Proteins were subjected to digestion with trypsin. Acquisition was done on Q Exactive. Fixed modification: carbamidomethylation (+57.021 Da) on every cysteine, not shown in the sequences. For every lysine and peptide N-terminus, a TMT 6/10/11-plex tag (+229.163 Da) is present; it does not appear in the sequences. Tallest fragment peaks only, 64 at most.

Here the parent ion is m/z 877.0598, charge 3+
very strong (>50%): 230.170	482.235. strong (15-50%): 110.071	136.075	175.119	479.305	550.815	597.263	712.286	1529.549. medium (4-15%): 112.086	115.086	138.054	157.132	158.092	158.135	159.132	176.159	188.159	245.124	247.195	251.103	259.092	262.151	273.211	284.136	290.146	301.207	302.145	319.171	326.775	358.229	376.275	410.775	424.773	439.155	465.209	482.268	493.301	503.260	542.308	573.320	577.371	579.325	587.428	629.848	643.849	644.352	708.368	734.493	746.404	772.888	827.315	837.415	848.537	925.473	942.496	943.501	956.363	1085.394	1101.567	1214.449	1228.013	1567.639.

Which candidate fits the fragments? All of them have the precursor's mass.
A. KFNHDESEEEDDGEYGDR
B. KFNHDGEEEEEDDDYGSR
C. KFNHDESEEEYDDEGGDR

Pick B, KFNHDGEEEEEDDDYGSR. Match counts for b and y ions: 10 for A, 22 for B and 10 for C.

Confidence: 99%
Assigned peaks:
- H immonium, 110.071
- R-NH3 immonium, 112.086
- Y immonium, 136.075
- y1-NH3, 158.092
- y1, 175.119
- whole tag, 230.170
- y2-NH3, 245.124
- int EE, 259.092
- y2, 262.151
- y3-NH3, 302.145
- y3, 319.171
- b3++, 424.773
- int HDGE, 439.155
- y4-NH3, 465.209
- y4, 482.235
- b4++, 493.301
- b5++, 550.815
- b6++, 579.325
- b1, 587.428
- y5, 597.263
- b7++, 643.849
- b7++ isotope, 644.352
- b8++, 708.368
- y6, 712.286
- b2, 734.493
- b9++, 772.888
- y7, 827.315
- b10++, 837.415
- b3, 848.537
- y8, 956.363
- y9, 1085.394
- y10, 1214.449
- y13, 1529.549